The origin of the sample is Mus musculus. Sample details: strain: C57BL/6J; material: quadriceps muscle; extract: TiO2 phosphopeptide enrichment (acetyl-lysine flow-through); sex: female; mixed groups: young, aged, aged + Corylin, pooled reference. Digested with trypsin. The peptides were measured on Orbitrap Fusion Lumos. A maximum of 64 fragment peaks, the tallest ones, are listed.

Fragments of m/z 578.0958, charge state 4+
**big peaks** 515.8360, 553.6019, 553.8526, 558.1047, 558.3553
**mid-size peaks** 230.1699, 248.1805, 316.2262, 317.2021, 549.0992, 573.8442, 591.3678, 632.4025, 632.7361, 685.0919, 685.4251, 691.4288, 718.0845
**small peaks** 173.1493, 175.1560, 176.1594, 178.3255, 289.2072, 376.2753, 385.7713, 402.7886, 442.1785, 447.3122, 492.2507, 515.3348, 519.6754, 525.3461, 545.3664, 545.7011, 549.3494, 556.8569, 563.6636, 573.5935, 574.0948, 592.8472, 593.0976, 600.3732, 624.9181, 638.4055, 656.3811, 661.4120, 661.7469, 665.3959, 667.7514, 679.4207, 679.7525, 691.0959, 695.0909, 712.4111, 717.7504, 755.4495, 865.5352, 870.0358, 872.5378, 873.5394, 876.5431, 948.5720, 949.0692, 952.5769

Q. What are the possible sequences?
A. {"(+229.16)-SPIEVK(+229.16)S(+79.97)PEK(+229.16)AK(+229.16)": "99%"}

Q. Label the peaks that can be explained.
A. 553.8526 = precursor-H3PO4++++ isotope, 553.6019 = precursor-H3PO4++++, 515.8360 = y5++, 591.3678 = b7-H3PO4++, 230.1699 = intact tag, 573.8442 = precursor-NH3++++, 317.2021 = b1, 376.2753 = y1, 656.3811 = b4, 556.8569 = b6++, 402.7886 = y3++, 447.3122 = y2, 574.0948 = precursor-NH3++++ isotope, 289.2072 = a1, 755.4495 = b5, 573.5935 = precursor-H2O++++

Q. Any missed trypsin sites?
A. missed=2; after K6 and K10.

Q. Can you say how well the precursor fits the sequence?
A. Computed m/z 578.0967, giving -1.6 ppm error.

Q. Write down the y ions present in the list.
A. y1, y2, y3 and y5.